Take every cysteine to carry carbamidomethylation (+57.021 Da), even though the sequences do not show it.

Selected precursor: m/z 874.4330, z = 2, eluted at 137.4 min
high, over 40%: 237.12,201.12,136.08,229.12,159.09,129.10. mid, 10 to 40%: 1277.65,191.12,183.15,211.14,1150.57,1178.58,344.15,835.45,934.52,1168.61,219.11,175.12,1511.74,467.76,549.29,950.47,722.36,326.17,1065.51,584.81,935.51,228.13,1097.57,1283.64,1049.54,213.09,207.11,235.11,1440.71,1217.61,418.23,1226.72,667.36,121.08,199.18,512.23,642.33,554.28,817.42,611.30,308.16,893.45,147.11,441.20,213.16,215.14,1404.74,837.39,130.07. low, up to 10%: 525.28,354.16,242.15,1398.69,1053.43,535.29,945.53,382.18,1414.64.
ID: DIDPLLCTHIVYAFA
ID confidence: 90%
Elemental formula: C81H122N18O23S | Theoretical neutral mass: 1746.8651 Da | Explained intensity: 55% | Bond coverage: 10 of 14 | Peptide ends: one end was not made by the enzyme | Order not shown by the fragments: D1-I2, C7-H9, F14-A15
Annotated peaks:
- 136.08: immonium Y
- 183.15: int PL-CO
- 201.12: a2
- 207.11: int YA-CO
- 211.14: int PL
- 213.09: int DP
- 213.16: int IV
- 219.11: y2-H2O
- 229.12: b2
- 235.11: int YA
- 237.12: y2
- 308.16: y3
- 326.17: int IDP
- 344.15: b3
- 382.18: int YAF
- 441.20: b4
- 512.23: int LCTH
- 554.28: b5
- 667.36: b6
- 722.36: int PLLCTH
- 1065.51: b9
- 1178.58: b10
- 1277.65: b11
- 1404.74: y12
- 1440.71: b12
- 1511.74: b13

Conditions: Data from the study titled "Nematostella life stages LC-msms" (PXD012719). This sample is of Nematostella vectensis origin. Proteolysis: trypsin. Fragment spectra were generated by HCD and measured on Q Exactive.